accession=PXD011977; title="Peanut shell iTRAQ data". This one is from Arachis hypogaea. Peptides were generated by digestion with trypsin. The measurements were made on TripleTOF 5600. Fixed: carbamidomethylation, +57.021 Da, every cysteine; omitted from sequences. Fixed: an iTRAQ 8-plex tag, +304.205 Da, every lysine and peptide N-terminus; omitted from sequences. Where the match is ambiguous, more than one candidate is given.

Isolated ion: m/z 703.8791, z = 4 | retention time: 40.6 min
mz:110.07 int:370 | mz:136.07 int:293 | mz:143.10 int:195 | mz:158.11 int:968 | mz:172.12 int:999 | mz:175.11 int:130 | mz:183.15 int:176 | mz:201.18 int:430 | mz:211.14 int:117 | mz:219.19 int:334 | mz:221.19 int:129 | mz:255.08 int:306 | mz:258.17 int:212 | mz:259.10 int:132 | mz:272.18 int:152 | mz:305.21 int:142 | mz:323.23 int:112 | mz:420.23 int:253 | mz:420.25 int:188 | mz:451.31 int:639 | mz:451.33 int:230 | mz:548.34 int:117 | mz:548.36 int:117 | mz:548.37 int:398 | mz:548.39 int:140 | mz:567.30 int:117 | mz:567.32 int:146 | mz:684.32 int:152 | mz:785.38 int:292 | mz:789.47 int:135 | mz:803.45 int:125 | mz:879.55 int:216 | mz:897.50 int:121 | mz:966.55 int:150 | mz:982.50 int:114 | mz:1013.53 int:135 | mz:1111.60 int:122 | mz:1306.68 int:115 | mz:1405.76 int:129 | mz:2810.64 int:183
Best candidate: DFHVGWFIHPIVYGEYPK, probability 0.90
Mods: only the fixed ones | Calculated monoisotopic mass: 2811.4998 Da | Matched intensity: 22% | Backbone bonds with an ion: 7 of 17 | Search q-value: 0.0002 | Organism: Arachis hypogaea | Neutral mass: 2811.487 Da | Order taken from the database: H3-V4, G5-I8, H9-Y13, G14-Y16
Annotation: imm. H (110.07) | b1 (420.25) | y1 (451.31) | y2 (548.37) | b2 (567.32) | b4 (803.45) | y5 (897.50) | b8 (1306.68)